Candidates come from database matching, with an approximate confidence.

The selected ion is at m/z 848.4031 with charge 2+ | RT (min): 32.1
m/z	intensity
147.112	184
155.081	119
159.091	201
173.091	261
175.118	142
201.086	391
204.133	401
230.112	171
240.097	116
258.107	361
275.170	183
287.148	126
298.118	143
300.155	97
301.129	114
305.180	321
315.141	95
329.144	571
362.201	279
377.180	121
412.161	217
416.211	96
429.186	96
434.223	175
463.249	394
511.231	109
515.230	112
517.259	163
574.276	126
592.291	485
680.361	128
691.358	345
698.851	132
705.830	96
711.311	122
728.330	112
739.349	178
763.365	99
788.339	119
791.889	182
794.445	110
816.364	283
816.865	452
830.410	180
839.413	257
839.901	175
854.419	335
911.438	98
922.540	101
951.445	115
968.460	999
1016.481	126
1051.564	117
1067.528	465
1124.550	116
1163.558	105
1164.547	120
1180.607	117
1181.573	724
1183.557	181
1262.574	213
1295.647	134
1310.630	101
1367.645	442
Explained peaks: none
Ranking: no peptide assigned
Precursor neutral mass: 1694.792 Da

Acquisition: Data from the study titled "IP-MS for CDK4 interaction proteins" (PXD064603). This sample is of Homo sapiens origin. Sample details: strain: HEK-293T; material: cells; genotype: Flag empty vector; treatment: anti-Flag immunoprecipitation; time: 48 h after transfection; extract: Flag M2-agarose pull-down, SDS-PAGE. The enzyme used for digestion was trypsin. MS instrument: Orbitrap Fusion Lumos | fragmentation: HCD.